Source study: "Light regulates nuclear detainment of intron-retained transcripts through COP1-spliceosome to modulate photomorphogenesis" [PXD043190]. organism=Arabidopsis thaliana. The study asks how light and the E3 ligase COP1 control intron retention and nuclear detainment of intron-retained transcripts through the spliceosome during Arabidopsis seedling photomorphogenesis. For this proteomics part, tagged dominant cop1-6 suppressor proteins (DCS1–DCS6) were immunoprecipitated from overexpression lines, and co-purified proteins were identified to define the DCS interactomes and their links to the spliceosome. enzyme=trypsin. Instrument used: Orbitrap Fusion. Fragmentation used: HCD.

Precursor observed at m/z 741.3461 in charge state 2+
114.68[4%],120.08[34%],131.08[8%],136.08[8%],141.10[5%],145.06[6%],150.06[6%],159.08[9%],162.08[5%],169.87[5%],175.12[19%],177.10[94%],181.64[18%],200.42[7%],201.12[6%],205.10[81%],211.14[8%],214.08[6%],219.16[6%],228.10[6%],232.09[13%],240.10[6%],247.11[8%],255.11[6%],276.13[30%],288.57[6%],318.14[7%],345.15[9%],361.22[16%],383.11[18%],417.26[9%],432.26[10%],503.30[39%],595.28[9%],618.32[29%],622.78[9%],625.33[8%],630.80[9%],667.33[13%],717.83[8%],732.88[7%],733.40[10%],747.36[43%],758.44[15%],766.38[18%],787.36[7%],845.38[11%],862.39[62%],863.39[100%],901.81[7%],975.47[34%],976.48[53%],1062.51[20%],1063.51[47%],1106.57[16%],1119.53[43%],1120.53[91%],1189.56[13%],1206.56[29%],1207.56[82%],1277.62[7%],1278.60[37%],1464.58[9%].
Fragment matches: 120.08 -> imm. F, 131.08 -> internal AS-28, 145.06 -> internal SG, 159.08 -> internal AS, 175.12 -> y1, 177.10 -> a2, 201.12 -> internal SL, 205.10 -> b2, 214.08 -> internal SGS-18, 232.09 -> internal SGS, 276.13 -> b3, 345.15 -> b4-18, 361.22 -> y3, 432.26 -> y4, 503.30 -> y5, 618.32 -> y6, 747.36 -> y7, 862.39 -> y8, 975.47 -> y9, 1062.51 -> y10, 1119.53 -> y11, 1206.56 -> y12
Putative peptide: GFASGSLDEDAASVR
ID confidence: 0.99
Theoretical neutral mass: 1480.6794 Da | Mass error: -1.2 ppm | Bonds covered: 12 of 14 | Measured neutral mass: 1480.678 Da | Peptide ends: one end was not made by the enzyme | Residues whose order the peaks leave open: G1-F2, S13-V14